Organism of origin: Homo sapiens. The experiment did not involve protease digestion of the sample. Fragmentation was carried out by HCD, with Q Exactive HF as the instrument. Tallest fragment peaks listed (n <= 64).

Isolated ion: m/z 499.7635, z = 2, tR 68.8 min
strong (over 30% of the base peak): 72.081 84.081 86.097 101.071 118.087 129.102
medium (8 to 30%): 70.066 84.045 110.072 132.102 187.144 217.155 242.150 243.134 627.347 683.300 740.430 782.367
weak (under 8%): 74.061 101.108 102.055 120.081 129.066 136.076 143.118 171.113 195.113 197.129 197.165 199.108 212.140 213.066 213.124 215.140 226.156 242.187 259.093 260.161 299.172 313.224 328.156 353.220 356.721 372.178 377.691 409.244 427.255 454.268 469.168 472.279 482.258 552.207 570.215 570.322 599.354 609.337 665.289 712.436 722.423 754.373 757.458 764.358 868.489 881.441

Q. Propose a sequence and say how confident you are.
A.
1. SEDHTLVVV, 99%

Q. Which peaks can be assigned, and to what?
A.
72.081	immonium V
74.061	immonium T
84.045	immonium E-H2O
86.097	immonium L/I
102.055	immonium E
110.072	immonium H
118.087	y1+
187.144	internal TL-CO
197.129	internal TL-H2O
215.140	internal TL
217.155	y2+
469.168	b4+
552.207	b5-H2O+
570.215	b5+
665.289	b6-H2O+
683.300	b6+
754.373	a7+
764.358	b7-H2O+
782.367	b7+
881.441	b8+

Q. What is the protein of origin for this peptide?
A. F-box/WD repeat-containing protein 9 (FBXW9, Q5XUX1), residues 324 to 332.